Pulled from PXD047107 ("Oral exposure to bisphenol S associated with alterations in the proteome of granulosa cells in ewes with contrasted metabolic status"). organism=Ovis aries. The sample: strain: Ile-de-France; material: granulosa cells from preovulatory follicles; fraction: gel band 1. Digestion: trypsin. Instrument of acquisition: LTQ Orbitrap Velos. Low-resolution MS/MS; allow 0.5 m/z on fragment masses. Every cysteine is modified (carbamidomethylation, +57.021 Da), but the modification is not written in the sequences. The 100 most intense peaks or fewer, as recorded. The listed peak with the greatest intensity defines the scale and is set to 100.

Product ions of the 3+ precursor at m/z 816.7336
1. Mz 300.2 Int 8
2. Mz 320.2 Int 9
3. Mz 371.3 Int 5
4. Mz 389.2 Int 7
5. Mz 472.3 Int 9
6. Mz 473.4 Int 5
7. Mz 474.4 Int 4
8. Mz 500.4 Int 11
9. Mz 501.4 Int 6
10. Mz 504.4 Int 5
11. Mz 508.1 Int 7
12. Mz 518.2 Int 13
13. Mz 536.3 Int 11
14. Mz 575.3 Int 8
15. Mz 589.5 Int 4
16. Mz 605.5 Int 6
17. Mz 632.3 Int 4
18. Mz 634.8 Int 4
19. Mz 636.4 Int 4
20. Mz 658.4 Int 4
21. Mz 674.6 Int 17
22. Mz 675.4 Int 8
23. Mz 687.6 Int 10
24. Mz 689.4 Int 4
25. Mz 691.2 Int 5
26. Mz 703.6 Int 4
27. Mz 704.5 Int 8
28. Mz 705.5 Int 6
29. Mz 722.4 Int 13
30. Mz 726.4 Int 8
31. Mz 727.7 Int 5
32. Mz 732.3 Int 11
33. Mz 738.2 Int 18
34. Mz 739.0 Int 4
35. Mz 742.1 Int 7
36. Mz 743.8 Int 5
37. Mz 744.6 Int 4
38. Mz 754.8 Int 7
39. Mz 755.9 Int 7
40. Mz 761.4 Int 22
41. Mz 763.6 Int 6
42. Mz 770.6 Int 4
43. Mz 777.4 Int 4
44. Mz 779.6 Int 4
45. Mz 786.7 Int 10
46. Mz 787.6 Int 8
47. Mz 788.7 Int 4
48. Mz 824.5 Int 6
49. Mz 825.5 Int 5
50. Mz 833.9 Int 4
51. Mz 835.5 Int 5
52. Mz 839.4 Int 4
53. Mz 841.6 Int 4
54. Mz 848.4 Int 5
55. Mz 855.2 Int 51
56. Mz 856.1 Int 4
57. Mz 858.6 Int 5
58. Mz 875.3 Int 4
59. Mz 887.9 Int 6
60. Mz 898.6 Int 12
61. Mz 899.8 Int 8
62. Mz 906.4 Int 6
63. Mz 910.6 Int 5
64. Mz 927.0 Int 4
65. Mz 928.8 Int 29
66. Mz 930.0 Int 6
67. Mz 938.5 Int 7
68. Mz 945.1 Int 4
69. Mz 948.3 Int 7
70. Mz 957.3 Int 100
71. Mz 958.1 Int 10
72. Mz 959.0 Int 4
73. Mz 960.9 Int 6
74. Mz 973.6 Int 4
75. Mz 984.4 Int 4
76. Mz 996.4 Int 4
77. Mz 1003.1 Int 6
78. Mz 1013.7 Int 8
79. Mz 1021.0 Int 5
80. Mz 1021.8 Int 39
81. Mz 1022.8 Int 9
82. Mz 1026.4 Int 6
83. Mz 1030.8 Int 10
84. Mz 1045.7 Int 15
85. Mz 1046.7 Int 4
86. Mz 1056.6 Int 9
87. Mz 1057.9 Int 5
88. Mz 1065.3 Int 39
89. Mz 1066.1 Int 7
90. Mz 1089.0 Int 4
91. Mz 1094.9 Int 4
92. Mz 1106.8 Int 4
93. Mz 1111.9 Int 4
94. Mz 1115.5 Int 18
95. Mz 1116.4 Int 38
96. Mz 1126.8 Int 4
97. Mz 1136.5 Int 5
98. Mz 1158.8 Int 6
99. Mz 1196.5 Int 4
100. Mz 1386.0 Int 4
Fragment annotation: 320.2: b3, 389.2: b4-18, 472.3: y4, 518.2: b5-18, 536.3: b5, 575.3: b6-18, 674.6: y6, 675.4: y6 isotope, 687.6: y12^2, 722.4: b7-18, 761.4: y7, 841.6: b8, 855.2: y15^2, 898.6: y8, 899.8: y8 isotope, 928.8: y16^2, 957.3: y17^2, 1021.8: y18^2, 1045.7: y9, 1046.7: y9 isotope, 1065.3: y19^2, 1115.5: y20^2, 1158.8: y10
Call: AFTSEGFTSFSQIFHSSDLAIR 0.99
PTMs: none; Mass error: +1.3 ppm; Matched intensity: 49%; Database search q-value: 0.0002; Order taken from the database: A1-F2, S9-F10, S11-Q12, S17-D18, L19-R22